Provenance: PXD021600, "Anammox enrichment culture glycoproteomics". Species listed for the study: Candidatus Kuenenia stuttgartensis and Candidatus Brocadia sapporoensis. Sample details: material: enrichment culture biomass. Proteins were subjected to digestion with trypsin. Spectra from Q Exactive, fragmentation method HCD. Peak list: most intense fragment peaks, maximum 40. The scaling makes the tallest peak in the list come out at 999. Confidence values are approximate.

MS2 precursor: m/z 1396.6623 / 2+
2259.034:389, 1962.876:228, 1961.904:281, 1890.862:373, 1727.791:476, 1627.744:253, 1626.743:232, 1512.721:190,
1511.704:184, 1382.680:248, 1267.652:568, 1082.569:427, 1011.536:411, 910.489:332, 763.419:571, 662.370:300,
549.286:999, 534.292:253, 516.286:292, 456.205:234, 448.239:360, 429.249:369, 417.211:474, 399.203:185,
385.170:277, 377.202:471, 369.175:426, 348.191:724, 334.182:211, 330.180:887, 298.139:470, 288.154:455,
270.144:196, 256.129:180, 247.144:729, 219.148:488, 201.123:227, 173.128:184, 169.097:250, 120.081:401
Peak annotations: 377.202 (y_3); 448.239 (y_4); 549.286 (y_5); 662.370 (y_6); 763.419 (y_7); 910.489 (y_8); 1011.536 (y_9); 1082.569 (y_10); 1267.652 (y_12); 1382.680 (y_13); 1511.704 (y_14); 1626.743 (y_15); 1727.791 (y_16); 1890.862 (y_17); 1961.904 (y_18); 2259.034 (y_21); 247.144 (b_2); 348.191 (b_3); 534.292 (b_5); 330.180 (b_3-H2O); 429.249 (b_4-H2O); 516.286 (b_5-H2O); 219.148 (a_2); 169.097 (int PA); 173.128 (int VT-CO); 201.123 (int VT); 256.129 (int SPA); 270.144 (int TVS-H2O); 288.154 (int TVS); 298.139 (int PAE); 369.175 (int PAEA); 385.170 (int SPAE); 120.081 (immonium F); 1627.744 (y_15 M+1)
Peptide matches:
1. FVTVSPAEAYTDEDGQATFTITATEK, 99%
PTMs: none
Molecular formula: C123H186N28O46
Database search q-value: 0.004
Order not shown by the fragments: F1-V2, V4-S5, P6-E8, G15-Q16, T24-K26